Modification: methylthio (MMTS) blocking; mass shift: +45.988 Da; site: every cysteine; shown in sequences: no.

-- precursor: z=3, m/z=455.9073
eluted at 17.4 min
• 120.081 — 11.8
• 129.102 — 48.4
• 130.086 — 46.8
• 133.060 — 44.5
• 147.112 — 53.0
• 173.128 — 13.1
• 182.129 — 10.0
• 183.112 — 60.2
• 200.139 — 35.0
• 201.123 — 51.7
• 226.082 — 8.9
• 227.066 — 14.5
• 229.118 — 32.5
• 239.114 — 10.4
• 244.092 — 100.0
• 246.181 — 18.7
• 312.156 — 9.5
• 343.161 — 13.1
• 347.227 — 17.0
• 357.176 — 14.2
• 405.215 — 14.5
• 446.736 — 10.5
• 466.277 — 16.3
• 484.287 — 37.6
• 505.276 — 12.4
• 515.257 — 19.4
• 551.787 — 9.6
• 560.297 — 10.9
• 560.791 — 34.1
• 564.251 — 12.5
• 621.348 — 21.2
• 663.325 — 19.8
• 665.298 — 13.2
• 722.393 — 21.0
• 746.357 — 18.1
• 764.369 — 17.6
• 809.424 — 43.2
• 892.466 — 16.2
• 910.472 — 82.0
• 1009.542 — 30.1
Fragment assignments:
147.112 → y(1)
246.181 → y(2)
347.227 → y(3)
484.287 → y(4)
621.348 → y(5)
722.393 → y(6)
809.424 → y(7)
405.215 → y(7)^2
910.472 → y(8)
1009.542 → y(9)
505.276 → y(9)^2
229.118 → b(2)
357.176 → b(3)
129.102 → y(1)-H2O
130.086 → y(1)-NH3
466.277 → y(4)-H2O
892.466 → y(8)-H2O
446.736 → y(8)-H2O^2
560.297 → y(10)-H2O^2
560.791 → y(10)-NH3^2
201.123 → a(2)
239.114 → internal TH
244.092 → internal DQ
343.161 → internal DQV
Candidate peptides:
1) LDQVTSTHHTVK - 99%
Modifications: none | Mass error: -3.5 ppm | Bond coverage: 10 of 11 | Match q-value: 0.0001 | Measured neutral mass: 1364.700 Da | Stretches of unproven order: L1-D2

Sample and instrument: Sample organism: Marchantia polymorpha. Protease: trypsin. Mass spectrometer: Orbitrap Exploris 480. Fragmentation method: HCD.